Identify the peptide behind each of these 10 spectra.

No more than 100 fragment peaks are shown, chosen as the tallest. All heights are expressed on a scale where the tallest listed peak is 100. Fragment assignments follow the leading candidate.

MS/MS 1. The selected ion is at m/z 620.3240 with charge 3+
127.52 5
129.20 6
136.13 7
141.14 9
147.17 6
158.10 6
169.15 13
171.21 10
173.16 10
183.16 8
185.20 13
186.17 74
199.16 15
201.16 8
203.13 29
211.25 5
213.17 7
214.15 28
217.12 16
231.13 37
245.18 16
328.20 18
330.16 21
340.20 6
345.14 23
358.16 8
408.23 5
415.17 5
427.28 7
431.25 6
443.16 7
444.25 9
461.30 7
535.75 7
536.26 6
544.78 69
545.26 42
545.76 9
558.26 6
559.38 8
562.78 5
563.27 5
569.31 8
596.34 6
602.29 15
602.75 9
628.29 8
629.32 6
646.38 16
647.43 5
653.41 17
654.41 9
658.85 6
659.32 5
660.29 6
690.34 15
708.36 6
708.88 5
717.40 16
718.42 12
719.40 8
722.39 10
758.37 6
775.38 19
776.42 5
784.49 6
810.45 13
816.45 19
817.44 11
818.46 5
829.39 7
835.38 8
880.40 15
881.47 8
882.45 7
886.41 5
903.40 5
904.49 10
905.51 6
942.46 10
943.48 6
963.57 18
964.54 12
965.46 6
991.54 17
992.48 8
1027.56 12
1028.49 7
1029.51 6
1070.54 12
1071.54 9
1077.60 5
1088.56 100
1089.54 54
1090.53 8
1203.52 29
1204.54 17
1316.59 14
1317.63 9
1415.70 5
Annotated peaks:
147.17	y1
461.30	y4
231.13	y4^2+
646.38	y6
775.38	y7
904.49	y8
991.54	y9
1088.56	y10
544.78	y10^2+
1203.52	y11
602.29	y11^2+
1316.59	y12
658.85	y12^2+
1415.70	y13
708.36	y13^2+
214.15	b2
345.14	b3
173.16	b3^2+
330.16	y3-17
1070.54	y10-18
328.20	b3-17
427.28	b4-17
186.17	a2
628.29	y6-18 or a6
647.43	y6 M+1
776.42	y7 M+1
905.51	y8 M+1
992.48	y9 M+1
1071.54	y10-18 M+1
1089.54	y10 M+1
1204.54	y11 M+1
1317.63	y12 M+1
Possible sequences:
#1 NVMVVLDPSEEGKNSLK (0.99)
Protein: UspA (Tery_4503, Q10W85)
Residues: 142-158
Residues whose order the peaks leave open: N1-V2, G12-K13, N14-L16

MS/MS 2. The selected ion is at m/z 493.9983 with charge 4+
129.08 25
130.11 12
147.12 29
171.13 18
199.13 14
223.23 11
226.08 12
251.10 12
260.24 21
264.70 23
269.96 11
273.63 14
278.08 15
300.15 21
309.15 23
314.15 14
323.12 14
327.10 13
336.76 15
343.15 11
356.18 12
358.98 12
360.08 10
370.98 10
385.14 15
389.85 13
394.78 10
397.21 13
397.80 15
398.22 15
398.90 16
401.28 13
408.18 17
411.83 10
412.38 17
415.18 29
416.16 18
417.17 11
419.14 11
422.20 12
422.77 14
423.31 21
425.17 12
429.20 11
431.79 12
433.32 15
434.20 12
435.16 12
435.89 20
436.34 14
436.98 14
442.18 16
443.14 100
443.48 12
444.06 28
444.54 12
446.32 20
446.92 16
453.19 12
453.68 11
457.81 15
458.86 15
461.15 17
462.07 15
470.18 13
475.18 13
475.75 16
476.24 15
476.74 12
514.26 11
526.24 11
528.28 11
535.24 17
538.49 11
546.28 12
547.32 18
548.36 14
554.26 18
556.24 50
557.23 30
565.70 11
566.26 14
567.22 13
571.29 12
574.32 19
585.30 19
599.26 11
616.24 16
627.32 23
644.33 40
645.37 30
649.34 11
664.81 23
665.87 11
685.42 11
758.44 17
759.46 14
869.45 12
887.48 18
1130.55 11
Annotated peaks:
147.12	y1
260.24	y2
446.32	y4
547.32	y5
644.33	y6
758.44	y7
887.48	y8
1130.55	y10
461.15	b4
574.32	b5
422.20	b8^2+
869.45	y8-18
443.14	b4-18
556.24	b5-18
627.32	b6-18 or y6-17
Possible sequences:
#1 EGHHLAPTDKENPTGELK (0.99)
Protein: Peptidase M16C associated (Tery_1179, Q116N7)
Residues: 149-166
Residues whose order the peaks leave open: E1-H4, A6-T8, D9-K10, G15-E16

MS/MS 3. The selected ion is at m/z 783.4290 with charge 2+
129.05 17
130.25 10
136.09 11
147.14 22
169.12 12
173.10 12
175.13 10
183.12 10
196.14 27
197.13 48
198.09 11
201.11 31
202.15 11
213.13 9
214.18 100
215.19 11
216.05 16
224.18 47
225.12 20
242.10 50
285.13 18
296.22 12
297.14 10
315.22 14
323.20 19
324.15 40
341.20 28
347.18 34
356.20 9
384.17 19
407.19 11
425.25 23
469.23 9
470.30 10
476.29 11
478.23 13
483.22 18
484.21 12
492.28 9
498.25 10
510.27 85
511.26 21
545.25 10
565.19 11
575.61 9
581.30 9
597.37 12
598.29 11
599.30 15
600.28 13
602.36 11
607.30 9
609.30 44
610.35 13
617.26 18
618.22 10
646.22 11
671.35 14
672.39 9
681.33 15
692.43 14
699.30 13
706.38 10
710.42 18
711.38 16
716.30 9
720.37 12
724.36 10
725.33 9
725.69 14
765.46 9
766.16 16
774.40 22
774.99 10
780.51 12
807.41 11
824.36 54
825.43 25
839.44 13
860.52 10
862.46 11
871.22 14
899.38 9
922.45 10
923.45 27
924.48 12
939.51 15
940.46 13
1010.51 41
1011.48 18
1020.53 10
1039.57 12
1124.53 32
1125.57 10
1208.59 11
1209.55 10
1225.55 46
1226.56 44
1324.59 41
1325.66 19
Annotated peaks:
147.14	y1
347.18	y3
510.27	y4
609.30	y5
710.42	y6
824.36	y7
923.45	y8
1010.51	y9
1124.53	y10
1225.55	y11
1324.59	y12
242.10	b2
341.20	b3
129.05	y1-18
492.28	y4-18
807.41	y7-17
1208.59	y11-17
224.18	b2-18
323.20	b3-18
324.15	b3-17
425.25	b4-17
724.36	b7-18
939.51	b9-18
214.18	a2
774.40	precursor-18^2+
136.09	immonium Y
511.26	y4 M+1
610.35	y5 M+1
825.43	y7 M+1
924.48	y8 M+1
1011.48	y9 M+1
1125.57	y10 M+1
1209.55	y11-17 M+1
1226.56	y11 M+1
1325.66	y12 M+1
Possible sequences:
#1 QLVTNSVNTVYSIK (0.99)
Protein: Chaperone protein DnaK (dnaK, Q114R4)
Residues: 57-70
Residues whose order the peaks leave open: Q1-L2, S12-I13

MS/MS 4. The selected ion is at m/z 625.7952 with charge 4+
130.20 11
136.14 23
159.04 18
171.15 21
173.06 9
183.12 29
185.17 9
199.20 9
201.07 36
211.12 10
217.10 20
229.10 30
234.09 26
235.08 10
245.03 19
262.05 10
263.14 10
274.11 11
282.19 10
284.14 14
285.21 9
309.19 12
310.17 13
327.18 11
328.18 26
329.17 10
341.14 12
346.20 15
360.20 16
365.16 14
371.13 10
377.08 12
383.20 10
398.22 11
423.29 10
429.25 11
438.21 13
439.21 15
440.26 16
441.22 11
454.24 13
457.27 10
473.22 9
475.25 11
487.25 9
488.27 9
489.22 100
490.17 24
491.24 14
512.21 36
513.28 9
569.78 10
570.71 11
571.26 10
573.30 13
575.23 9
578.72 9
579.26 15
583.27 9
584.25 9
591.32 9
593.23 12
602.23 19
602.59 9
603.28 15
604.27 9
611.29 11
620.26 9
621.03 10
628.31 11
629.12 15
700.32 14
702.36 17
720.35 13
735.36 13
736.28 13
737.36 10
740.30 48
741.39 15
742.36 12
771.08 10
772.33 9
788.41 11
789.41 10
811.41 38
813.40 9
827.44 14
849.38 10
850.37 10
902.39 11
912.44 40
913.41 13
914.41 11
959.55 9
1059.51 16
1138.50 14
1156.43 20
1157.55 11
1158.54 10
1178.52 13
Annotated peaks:
489.22	y4
788.41	y6
902.39	y7
262.05	b2
377.08	b3
573.30	b5
736.28	b6
849.38	b7
621.03	b10^2+
234.09	a2
602.23	y5 or y10^2+
136.14	immonium Y
159.04	immonium W
490.17	y4 M+1
Possible sequences:
#1 NFDPVYLFDEGSTINWIPC(+57.02)GR (0.90)
Protein: phosphoribulokinase (Tery_3654, Q10YF7)
Residues: 211-231
Residues whose order the peaks leave open: N1-F2, P4-V5, F8-E10, G11-I14, W16-I17, P18-R21

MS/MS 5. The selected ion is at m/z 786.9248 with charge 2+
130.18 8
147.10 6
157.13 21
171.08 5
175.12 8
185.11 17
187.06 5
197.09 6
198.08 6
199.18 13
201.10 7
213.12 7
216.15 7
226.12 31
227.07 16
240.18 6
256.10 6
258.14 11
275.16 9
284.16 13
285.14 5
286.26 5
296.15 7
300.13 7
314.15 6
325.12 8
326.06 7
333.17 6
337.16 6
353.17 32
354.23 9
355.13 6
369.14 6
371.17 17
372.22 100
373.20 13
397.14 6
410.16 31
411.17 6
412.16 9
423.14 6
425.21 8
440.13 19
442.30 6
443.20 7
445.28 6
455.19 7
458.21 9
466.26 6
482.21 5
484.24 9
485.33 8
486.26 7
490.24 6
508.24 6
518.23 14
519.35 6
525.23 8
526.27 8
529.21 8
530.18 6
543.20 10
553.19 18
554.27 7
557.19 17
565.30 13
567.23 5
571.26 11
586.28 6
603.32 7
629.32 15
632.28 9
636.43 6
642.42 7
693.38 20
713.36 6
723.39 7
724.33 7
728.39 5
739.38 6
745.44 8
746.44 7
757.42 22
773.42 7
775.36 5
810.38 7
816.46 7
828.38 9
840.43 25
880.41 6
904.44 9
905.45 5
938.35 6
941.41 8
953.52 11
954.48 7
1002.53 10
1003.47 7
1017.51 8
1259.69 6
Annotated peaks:
147.10	y1
275.16	y2
372.22	y3
485.33	y4
632.28	y5
745.44	y6
816.46	y7
1002.53	y8
1259.69	y11
185.11	b2
314.15	b3
371.17	b4
458.21	b5
571.26	b6
757.42	b7
828.38	b8
941.41	b9
130.18	y1-17
258.14	y2-17
728.39	y6-17
296.15	b3-18
353.17	b4-18
440.13	b5-18
553.19	b6-18
739.38	b7-18
810.38	b8-18
157.13	a2
543.20	a6
373.20	y3 M+1
1003.47	y8 M+1
Possible sequences:
#1 SPEGSIWAIFIPQK (0.99)
Protein: Uncharacterized protein (Tery_4059, Q10XF3)
Residues: 109-122
Residues whose order the peaks leave open: S1-P2

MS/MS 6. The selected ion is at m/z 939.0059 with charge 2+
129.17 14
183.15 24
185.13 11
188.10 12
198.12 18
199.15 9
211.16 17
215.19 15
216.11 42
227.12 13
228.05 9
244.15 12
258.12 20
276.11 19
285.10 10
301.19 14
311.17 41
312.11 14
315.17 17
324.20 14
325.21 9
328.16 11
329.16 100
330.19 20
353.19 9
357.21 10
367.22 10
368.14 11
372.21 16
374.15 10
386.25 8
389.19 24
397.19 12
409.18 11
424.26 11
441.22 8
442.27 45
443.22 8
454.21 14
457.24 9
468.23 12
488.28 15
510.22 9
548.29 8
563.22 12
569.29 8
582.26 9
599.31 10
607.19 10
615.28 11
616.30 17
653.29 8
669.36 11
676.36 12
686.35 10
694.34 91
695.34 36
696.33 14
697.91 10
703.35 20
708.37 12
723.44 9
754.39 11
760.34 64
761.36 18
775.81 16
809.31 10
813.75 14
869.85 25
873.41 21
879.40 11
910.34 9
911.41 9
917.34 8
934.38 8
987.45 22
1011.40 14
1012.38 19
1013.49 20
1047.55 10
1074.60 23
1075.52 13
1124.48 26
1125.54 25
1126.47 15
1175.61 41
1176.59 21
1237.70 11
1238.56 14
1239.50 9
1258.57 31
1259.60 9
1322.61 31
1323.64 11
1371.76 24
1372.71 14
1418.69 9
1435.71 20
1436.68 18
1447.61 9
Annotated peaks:
276.11	y2
389.19	y3
488.28	y4
616.30	y5
703.35	y6
760.34	y7
1074.60	y10
1175.61	y11
1322.61	y12
1435.71	y13
216.11	b2
329.16	b3
442.27	b4
258.12	y2-18
372.21	y3-17
599.31	y5-17
686.35	y6-17
1418.69	y13-17
198.12	b2-18
311.17	b3-18
424.26	b4-18
188.10	a2
301.19	a3
873.41	y8 or b8-17
987.45	y9 or b9-17
443.22	b4 M+1
761.36	y7 M+1
1075.52	y10 M+1
1176.59	y11 M+1
1323.64	y12 M+1
1436.68	y13 M+1
Possible sequences:
#1 NTLIIM(+15.99)TSNIGSQVIEK (0.99)
Protein: ATPase AAA-2 (Tery_3380, Q10Z43)
Residues: 651-667
Residues whose order the peaks leave open: N1-T2, S8-I10, E16-K17

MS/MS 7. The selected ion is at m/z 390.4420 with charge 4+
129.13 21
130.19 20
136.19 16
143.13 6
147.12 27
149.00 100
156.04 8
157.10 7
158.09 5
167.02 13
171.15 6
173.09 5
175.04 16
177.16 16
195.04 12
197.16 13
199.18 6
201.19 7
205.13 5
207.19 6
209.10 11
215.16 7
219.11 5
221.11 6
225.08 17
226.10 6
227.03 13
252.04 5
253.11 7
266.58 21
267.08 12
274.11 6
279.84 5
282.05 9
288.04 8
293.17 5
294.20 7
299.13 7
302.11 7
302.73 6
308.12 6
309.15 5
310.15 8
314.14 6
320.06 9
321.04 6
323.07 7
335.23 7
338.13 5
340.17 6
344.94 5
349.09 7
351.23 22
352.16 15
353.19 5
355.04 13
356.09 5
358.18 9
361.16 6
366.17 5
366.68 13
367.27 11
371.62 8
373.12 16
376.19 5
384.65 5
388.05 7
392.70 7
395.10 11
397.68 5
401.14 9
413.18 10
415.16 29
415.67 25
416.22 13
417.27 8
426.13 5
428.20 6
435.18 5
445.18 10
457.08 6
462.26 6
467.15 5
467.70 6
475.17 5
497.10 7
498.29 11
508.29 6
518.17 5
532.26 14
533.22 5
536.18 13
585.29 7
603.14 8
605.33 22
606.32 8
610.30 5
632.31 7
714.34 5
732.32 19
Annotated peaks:
147.12	y1
294.20	y2
351.23	y3
498.29	y4
225.08	b2
282.05	b3
532.26	b5
732.32	b7
366.68	b7^2+
415.16	b8^2+
129.13	y1-18
585.29	b6-18
197.16	a2
533.22	b5 M+1
Possible sequences:
#1 SHGIHAEPMTFGFK (0.99)
Protein: Adenylosuccinate lyase (Tery_4169, Q10X49)
Residues: 140-153
Residues whose order the peaks leave open: S1-H2, I4-H5, A6-E7, M9-T10

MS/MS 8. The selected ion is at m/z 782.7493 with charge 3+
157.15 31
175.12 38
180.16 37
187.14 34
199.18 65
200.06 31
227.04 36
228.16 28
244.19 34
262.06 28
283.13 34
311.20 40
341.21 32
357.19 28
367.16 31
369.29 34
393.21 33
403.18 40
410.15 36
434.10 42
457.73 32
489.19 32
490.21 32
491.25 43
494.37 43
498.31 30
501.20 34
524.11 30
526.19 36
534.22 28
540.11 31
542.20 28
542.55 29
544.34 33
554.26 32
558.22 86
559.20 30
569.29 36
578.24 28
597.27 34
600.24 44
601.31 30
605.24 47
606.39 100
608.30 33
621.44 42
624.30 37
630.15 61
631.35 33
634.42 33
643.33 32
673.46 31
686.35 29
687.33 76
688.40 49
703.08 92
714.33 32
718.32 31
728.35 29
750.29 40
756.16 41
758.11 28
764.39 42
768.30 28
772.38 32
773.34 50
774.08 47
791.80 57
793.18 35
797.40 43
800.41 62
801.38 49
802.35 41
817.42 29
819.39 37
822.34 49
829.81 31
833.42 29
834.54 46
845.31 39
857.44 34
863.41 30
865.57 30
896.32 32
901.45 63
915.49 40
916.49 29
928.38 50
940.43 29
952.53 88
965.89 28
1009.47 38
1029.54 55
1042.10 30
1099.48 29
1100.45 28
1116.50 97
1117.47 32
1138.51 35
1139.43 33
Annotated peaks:
175.12	y1
501.20	y4
558.22	y5
687.33	y6
800.41	y7
901.45	y8
1029.54	y10
1116.50	y11
764.39	y15^2+
928.38	y18^2+
491.25	b4
605.24	b5
718.32	b6
819.39	b7
774.08	b15^2+
1099.48	b10-18 or y11-17
559.20	y5 M+1
Possible sequences:
#1 LM(+15.99)ETNITLANLSGATLEGVNLR (0.99)
Protein: Pentapeptide repeat (Tery_0401, Q119F7)
Residues: 193-214
Residues whose order the peaks leave open: L1-T4, L8-L11, G13-A14, V19-L21

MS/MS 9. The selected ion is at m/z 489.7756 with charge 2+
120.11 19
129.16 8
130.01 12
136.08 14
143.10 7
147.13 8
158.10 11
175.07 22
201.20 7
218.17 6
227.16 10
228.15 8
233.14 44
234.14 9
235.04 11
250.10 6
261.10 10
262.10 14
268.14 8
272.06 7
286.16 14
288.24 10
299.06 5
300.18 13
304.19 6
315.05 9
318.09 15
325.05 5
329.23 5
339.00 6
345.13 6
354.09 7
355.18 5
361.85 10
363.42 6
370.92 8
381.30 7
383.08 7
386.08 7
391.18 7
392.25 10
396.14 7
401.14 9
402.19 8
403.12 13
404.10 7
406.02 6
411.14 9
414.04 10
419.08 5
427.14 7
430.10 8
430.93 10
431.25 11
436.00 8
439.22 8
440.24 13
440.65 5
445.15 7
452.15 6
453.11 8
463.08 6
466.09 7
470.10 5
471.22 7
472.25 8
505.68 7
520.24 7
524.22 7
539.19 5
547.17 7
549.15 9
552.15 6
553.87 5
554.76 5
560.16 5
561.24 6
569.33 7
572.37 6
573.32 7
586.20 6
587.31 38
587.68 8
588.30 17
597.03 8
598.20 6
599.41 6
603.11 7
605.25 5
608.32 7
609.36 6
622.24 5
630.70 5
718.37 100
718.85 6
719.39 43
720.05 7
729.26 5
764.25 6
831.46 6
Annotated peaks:
175.07	y1
288.24	y2
401.14	y3
587.31	y5
718.37	y6
831.46	y7
261.10	b2
392.25	b3
158.10	y1-17
569.33	y5-18
431.25	b4-18
233.14	a2
Possible sequences:
#1 FIMGELIR (0.99)
Protein: GTPase Era (era, Q110F4)
Residues: 202-209
Residues whose order the peaks leave open: G4-E5

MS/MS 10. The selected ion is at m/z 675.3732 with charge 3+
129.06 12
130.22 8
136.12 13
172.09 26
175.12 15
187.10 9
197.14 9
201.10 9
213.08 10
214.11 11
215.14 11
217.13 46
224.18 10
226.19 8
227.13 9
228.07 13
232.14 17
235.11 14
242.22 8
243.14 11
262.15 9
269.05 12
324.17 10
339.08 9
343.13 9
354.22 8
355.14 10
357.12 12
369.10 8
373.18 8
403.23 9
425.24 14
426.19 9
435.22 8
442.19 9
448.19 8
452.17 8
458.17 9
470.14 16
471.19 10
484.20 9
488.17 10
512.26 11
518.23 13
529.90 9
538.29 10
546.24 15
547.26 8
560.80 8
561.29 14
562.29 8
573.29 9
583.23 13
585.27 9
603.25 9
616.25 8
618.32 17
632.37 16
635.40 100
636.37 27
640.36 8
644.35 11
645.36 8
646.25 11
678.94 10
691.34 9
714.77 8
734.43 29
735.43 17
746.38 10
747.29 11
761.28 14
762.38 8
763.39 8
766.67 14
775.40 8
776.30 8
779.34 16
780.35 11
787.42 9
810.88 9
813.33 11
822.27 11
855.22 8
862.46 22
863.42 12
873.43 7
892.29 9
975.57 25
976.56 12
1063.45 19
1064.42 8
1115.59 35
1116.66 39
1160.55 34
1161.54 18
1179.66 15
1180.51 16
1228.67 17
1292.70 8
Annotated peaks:
175.12	y1
425.24	y3
538.29	y4
635.40	y5
734.43	y6
862.46	y7
975.57	y8
1179.66	y10
1292.70	y11
518.23	b5
618.32	y5-17
227.13	b2-18
217.13	a2
636.37	y5 M+1
735.43	y6 M+1
863.42	y7 M+1
976.56	y8 M+1
Possible sequences:
#1 MLDGTTLLGM(+15.99)LQVPLHLR (0.99)
Protein: Polyamine aminopropyltransferase (speE, Q117N7)
Residues: 271-288
Residues whose order the peaks leave open: M1-T5, T6-L7, G9-M10, H16-L17

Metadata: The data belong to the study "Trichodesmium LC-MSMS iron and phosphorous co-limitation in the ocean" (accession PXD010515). Biological source: Trichodesmium erythraeum IMS101. Sample conditions: strain: IMS101. Cleaved with trypsin. Instrument = Orbitrap Fusion. Fragment masses are of low resolution, good to about 0.5 m/z.